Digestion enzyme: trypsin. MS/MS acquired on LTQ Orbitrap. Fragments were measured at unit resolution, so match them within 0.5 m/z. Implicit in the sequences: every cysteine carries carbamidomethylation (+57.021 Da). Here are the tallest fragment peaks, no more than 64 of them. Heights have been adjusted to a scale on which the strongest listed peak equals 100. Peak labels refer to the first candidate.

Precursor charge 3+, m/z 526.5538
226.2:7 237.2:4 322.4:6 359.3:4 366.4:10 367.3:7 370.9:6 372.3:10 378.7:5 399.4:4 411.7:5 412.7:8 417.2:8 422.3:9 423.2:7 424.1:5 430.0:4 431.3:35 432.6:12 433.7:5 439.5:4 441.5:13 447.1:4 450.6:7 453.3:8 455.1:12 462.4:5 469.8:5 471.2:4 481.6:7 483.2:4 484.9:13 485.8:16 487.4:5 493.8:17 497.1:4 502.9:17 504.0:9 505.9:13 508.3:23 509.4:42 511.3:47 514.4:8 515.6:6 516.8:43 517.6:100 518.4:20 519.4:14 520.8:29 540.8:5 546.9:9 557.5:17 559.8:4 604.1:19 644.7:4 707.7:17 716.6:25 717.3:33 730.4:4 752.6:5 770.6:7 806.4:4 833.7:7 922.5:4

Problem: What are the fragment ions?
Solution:
- y3 +PQK, 372.3
- y5 +AN, 557.5
- y6 +C, 717.3
- y6 2+, 359.3
- b4, 455.1
- b7 2+ +QDY, 431.3
- b8 2+ +C, 511.3
- b9 2+ +A, 546.9
- b10 2+ +N, 604.1
- b12 2+ +PQ, 716.6
- b7-H2O 2+, 422.3
- precursor-H2O 3+, 520.8

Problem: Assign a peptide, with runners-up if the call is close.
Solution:
1. MHADQDYCANPQK	very strong, 98%